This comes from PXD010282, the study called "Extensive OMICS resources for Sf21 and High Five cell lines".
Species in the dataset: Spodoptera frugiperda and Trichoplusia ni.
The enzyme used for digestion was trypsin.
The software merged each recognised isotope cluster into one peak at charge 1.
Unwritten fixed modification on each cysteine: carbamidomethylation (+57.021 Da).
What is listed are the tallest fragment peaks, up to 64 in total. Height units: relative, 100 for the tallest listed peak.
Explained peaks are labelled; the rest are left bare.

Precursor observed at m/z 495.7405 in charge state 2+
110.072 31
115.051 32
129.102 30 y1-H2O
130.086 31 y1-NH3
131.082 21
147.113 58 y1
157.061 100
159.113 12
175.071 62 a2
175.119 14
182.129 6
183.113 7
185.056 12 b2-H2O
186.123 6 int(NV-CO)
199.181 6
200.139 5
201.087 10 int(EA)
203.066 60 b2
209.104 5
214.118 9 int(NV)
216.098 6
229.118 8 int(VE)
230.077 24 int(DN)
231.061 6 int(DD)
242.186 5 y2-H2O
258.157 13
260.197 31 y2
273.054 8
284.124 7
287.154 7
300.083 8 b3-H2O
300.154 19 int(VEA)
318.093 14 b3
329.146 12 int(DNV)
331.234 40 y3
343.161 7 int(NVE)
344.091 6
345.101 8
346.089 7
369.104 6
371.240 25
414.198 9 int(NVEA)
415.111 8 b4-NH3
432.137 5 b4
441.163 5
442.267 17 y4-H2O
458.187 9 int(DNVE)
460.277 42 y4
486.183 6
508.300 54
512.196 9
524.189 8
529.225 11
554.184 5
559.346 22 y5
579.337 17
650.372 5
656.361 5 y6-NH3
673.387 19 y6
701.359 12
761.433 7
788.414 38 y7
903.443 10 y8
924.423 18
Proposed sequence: SDDNVEALK
Match confidence: almost certain, 99%
Alternative assignments: none found
Elemental formula: C40H67N11O18 | Calculated monoisotopic mass: 989.4666 Da | Mass error: -0.1 ppm | Intensity explained: 57% | Cleavages seen: 8 of 8 | Protein: Adenylate kinase (LOC118272363, A0A2H1WLV9) | Location: 178-186 | Organism: Spodoptera frugiperda | Precursor neutral mass: 989.466 Da